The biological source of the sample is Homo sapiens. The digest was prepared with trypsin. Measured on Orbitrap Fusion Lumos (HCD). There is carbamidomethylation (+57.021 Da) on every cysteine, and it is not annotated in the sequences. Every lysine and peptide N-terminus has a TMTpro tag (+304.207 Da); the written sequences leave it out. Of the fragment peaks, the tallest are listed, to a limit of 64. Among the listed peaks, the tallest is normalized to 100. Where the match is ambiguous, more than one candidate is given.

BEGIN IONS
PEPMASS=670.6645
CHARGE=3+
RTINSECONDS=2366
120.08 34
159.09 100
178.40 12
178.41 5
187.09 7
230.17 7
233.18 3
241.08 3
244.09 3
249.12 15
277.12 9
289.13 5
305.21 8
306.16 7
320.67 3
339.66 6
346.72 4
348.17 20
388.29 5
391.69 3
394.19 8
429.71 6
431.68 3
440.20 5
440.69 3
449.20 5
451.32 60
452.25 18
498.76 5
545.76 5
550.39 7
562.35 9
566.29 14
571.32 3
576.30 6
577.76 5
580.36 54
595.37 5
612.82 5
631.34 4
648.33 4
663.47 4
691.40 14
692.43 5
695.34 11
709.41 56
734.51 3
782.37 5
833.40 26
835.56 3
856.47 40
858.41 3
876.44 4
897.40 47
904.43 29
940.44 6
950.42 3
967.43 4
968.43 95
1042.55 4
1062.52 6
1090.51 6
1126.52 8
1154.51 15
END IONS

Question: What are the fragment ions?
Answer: {"120.08": "immonium F", "159.09": "immonium W", "244.09": "internal NE", "249.12": "internal FE-CO", "277.12": "internal FE", "305.21": "cleaved tag", "451.32": "y1", "452.25": "b1", "562.35": "y2-H2O", "566.29": "b2", "580.36": "y2", "631.34": "b3-CH4SO", "691.40": "y3-H2O", "695.34": "b3", "709.41": "y3", "782.37": "b4", "833.40": "b5-CH4SO", "856.47": "y4", "897.40": "b5", "904.43": "b6-CH4SO", "940.44": "a6", "950.42": "b6-H2O", "968.43": "b6", "1042.55": "y5", "1090.51": "b7-CH4SO", "1126.52": "a7", "1154.51": "b7"}

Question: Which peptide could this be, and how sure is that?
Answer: M[Oxidation]NESDAWFEEK, confident

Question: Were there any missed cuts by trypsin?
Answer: No site was missed.

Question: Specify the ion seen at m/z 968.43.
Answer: The peak at m/z 968.43 belongs to b6, i.e. the first 6 residues (MNESDA), charge 1+.

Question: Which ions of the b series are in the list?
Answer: b1, b2, b3, b4, b5, b6 and b7.